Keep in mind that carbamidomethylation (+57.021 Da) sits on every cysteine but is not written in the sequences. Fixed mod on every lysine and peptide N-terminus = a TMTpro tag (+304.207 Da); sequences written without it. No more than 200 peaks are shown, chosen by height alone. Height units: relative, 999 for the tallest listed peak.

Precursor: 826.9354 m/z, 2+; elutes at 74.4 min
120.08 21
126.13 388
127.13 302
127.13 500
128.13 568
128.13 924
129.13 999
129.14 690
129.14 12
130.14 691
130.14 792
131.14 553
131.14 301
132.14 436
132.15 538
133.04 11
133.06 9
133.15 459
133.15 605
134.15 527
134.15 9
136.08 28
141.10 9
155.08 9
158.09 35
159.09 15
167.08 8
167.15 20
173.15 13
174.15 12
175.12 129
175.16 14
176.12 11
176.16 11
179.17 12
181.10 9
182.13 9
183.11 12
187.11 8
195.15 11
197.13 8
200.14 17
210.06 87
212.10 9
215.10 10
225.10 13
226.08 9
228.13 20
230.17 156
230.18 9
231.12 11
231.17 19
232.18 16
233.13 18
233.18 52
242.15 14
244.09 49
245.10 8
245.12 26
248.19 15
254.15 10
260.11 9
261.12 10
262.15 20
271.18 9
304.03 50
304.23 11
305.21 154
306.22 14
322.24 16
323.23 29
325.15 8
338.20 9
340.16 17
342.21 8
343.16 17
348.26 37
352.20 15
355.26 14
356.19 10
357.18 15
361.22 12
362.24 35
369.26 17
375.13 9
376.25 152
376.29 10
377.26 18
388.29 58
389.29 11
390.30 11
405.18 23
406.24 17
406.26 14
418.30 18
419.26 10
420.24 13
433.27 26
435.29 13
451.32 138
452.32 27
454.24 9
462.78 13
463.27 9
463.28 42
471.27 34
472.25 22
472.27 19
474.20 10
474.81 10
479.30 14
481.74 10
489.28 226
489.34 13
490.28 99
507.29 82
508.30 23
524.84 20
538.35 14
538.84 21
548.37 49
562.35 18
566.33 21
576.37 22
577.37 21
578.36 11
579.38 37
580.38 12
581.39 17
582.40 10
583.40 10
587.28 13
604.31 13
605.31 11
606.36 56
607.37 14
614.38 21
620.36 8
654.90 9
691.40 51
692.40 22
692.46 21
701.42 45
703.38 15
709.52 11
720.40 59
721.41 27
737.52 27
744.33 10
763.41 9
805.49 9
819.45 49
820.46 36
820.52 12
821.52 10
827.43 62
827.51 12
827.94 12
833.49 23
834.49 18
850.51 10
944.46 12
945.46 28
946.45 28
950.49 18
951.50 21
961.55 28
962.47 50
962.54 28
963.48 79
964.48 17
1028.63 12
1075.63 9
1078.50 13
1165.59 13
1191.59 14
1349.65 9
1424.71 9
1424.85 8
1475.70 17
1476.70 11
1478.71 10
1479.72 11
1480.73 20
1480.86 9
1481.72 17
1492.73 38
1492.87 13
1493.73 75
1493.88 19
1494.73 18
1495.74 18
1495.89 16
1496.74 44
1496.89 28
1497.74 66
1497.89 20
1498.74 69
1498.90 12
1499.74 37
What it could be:
#1 GTLDQMVDQVSR - 99%
Mods: only the fixed ones
Theoretical neutral mass: 1651.8524 Da
Backbone bonds with an ion: 11 of 11
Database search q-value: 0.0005
From protein: Kynurenine formamidase (Afmid, M0RC77)
Protein's organism: Rattus norvegicus
Neutral mass: 1651.856 Da
Residues whose order the peaks leave open: none
Labelled peaks:
reporter	129.13
reporter	128.13
reporter	130.14
reporter	130.14
reporter	129.14
reporter	133.15
reporter	128.13
reporter	131.14
reporter	132.15
reporter	134.15
reporter	127.13
reporter	133.15
reporter	132.14
reporter	126.13
reporter	127.13
reporter	131.14
y4	489.28
tag ion	305.21
y1	175.12
y4 13C	490.28
b4	691.40
y8	962.47
b5	819.45
a3	548.37
b2	463.28
b5 13C	820.46
b1	362.24
y1-NH3	158.09
y4-H2O	471.27
y2-NH3	245.12
b3	576.37
y4-NH3	472.25
b4 13C	692.40
b6 13C	951.50
y2	262.15
y4-H2O 13C	472.27
b6	950.49
internal-VDQ	343.16
y6	703.38
internal-LDQ	357.18
tag ion 13C	306.22
y5	604.31
a2	435.29
y5-NH3	587.28
y8-H2O	944.46
y3	361.22
reporter	129.14
y1 13C	176.12
internal-DQMV	474.20
y8++	481.74
internal-DQM	375.13
reporter	134.15
Looks chimeric with: AMVNLQIQK [z=2] - y1 451.32, b2 507.29, y2 579.38, b3 606.36, y3 692.46, b4 720.40, y4 820.52, b5 833.49, b6 961.55

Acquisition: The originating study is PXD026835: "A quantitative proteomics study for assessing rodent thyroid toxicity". This sample is of Rattus norvegicus origin. Recorded for this sample: strain: Wistar (RjHan:WI), male; material: liver; fraction: 1. Digest: trypsin. Fragmentation by HCD; spectra measured on Q Exactive HF.